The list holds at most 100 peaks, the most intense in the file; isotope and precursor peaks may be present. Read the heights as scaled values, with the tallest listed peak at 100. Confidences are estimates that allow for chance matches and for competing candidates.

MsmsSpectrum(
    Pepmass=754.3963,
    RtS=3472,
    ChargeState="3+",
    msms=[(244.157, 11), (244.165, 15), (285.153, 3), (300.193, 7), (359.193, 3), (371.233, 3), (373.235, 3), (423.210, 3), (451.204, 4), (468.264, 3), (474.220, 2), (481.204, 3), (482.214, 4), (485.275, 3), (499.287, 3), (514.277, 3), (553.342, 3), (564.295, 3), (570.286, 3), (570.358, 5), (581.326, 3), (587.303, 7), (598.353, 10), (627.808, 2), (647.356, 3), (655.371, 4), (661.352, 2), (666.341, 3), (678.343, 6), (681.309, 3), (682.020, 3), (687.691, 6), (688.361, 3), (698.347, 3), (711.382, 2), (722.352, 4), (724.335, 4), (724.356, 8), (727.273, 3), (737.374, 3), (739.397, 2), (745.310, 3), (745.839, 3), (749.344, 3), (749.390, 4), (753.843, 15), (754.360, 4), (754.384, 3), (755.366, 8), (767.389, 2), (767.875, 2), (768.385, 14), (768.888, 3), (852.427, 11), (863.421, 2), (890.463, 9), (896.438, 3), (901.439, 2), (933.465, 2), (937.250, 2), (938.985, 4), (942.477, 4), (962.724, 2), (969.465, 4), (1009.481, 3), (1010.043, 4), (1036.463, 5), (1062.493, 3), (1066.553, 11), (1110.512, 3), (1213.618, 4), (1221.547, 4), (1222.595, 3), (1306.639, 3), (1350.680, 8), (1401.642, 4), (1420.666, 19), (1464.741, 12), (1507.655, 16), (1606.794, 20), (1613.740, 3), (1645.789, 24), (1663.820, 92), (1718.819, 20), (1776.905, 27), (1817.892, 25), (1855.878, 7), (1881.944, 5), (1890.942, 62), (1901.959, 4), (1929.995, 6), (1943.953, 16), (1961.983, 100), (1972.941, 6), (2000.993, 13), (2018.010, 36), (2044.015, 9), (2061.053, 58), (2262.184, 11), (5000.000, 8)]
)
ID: SLVANLGAANHFTIQHLDDPK (0.99)
Formula: C100H157N29O31
Theoretical neutral mass: 2260.1600 Da
Mass error: +3.1 ppm
Bond coverage: 17 of 20
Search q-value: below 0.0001
Stretches of unproven order: S1-L2, T13-I14, P20-K21
Fragment assignments: 244.165 -> y2, 359.193 -> y3, 474.220 -> y4, 587.303 -> y5, 724.356 -> y6, 852.427 -> y7, 1066.553 -> y9, 1213.618 -> y10, 1350.680 -> y11, 1464.741 -> y12, 768.385 -> y13++, 1606.794 -> y14, 1663.820 -> y15, 1776.905 -> y16, 1890.942 -> y17, 1961.983 -> y18, 2061.053 -> y19, 687.691 -> y19+++, 300.193 -> b3, 371.233 -> b4, 485.275 -> b5, 598.353 -> b6, 655.371 -> b7, 2018.010 -> b19, 570.286 -> y5-NH3, 285.153 -> y5-H2O++, 1645.789 -> y15-H2O, 1943.953 -> y18-H2O, 2044.015 -> y19-NH3, 581.326 -> b6-NH3, 2000.993 -> b19-NH3, 570.358 -> a6, 481.204 -> int HLDD, 768.888 -> y13++ isotope

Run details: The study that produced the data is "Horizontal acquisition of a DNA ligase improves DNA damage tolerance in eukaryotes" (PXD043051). Derived from Adineta vaga. Soluble protein extraction by Dounce lysis, dialysis, FASP tryptic digestion, nanoUHPLC (C18 25 cm) on timsTOF Pro (Bruker) nanoLC-MS/MS. Recorded for this sample: material: whole animal soluble protein extract. Enzymatic digestion was performed using trypsin. Acquisition instrument: timsTOF Pro.